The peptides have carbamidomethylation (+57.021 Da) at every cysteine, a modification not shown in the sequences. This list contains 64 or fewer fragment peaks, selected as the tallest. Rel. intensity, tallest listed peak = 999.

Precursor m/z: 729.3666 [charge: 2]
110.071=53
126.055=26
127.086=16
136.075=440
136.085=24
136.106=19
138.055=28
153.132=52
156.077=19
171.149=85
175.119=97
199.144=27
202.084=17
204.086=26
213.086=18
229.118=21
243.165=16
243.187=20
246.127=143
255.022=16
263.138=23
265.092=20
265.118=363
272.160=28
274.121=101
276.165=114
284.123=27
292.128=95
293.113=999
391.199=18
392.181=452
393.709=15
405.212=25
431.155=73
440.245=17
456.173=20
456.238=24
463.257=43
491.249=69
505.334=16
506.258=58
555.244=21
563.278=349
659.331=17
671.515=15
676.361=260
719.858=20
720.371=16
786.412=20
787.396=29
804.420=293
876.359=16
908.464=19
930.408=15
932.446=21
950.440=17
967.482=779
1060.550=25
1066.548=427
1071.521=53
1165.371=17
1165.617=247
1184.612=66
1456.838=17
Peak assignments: 175.12: y1, 276.17: y2, 405.21: y3, 506.26: y4, 563.28: y5, 676.36: y6, 804.42: y7, 967.48: y8, 1066.55: y9, 1165.62: y10, 293.11: b2, 392.18: b3, 491.25: b4, 659.33: y6-NH3, 786.41: y7-H2O, 787.40: y7-NH3, 393.71: y7-H2O²⁺, 265.12: a2, 463.26: a4, 171.15: int VV-CO, 199.14: int VV, 229.12: int EV, 263.14: int VY, 272.16: int IGT, 292.13: int YQ, 391.20: int VYQ, 136.08: Y immonium
Potential peptides:
* YEVVYQIGTETR (confidence 0.99)
Modifications: none; Error: -0.8 ppm; From protein: Prenylcysteine oxidase 1 (PCYOX1, Q9UHG3); Position in protein: 293-304; Organism: Homo sapiens; Precursor neutral mass: 1456.719 Da; Residues whose order the peaks leave open: Y1-E2

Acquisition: Sampled organism(s): Homo sapiens. Sample conditions: run type: fraction series; material: primary fibroblasts, quiescent; genotype: mixed 1:1: Atg5 knockout and wild type with vector; method: SILAC 13C6 Arg/Lys heavy (wild type) vs light (Atg5-/-), high-pH fractionation, Q Exactive; silac mix: heavy wild type plus vector, light Atg5-/-; fraction: fraction 3. Fragmentation by HCD.